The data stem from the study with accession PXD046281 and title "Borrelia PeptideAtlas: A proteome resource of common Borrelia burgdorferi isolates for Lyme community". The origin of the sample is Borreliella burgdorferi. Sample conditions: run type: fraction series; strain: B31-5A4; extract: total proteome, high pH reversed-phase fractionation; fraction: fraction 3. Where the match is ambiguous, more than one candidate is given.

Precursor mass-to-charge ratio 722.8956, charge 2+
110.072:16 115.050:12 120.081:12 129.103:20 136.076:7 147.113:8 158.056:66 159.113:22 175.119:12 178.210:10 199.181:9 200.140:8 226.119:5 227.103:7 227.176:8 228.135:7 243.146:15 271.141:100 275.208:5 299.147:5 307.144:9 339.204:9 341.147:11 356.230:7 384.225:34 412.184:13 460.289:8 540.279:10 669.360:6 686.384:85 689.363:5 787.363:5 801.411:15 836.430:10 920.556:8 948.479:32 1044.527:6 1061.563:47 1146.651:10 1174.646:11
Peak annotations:
immonium F: 120.081
y1-H2O: 129.103
y1: 147.113
y2: 275.208
int(PEN): 341.147
int(PENA): 412.184
y4: 460.289
int(PENAK): 540.279
y6-NH3: 669.360
y6: 686.384
y7: 801.411
y8: 948.479
y9: 1061.563
y10: 1174.646
Hits:
- (+42.01)-N(+0.98)LILFDPENAKK - 0.60
- (+42.01)-NLILFDPENAKK at M+1 - 0.30
The 1 Da shift has two readings: isotope or deamidation.